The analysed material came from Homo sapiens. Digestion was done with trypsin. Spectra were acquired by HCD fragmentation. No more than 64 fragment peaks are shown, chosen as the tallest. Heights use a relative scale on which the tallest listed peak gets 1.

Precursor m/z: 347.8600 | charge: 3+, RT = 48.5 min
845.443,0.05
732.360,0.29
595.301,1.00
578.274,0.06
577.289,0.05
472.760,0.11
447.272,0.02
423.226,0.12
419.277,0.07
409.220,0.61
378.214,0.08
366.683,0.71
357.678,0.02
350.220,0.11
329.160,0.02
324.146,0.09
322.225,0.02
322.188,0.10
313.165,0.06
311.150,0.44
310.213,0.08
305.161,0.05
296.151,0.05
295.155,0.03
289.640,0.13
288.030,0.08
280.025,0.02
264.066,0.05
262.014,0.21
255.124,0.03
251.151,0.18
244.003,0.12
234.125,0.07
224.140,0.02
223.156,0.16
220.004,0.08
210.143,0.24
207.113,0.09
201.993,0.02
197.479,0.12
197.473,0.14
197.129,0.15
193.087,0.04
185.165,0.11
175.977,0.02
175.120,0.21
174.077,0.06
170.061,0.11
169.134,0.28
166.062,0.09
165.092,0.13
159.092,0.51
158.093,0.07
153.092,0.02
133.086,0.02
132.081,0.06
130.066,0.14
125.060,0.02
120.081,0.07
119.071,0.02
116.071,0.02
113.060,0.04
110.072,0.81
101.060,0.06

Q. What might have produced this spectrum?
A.
* PVLHWSFR [high]

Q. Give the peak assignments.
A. imm H 110.072 | imm F 120.081 | y1-NH3 158.093 | imm W 159.092 | a2 169.134 | y1 175.120 | b2 197.129 | int. LH-CO 223.156 | b4²⁺ 224.140 | int. LH 251.151 | y4-NH3²⁺ 289.640 | int. HW-CO 296.151 | y2-NH3 305.161 | b3 310.213 | y2 322.188 | int. HW 324.146 | int. VLH 350.220 | y5-H2O²⁺ 357.678 | y5²⁺ 366.683 | y3 409.220 | a4 419.277 | y6²⁺ 423.226 | b4 447.272 | y7²⁺ 472.760 | y4-H2O 577.289 | y4-NH3 578.274 | y4 595.301 | y5 732.360 | y6 845.443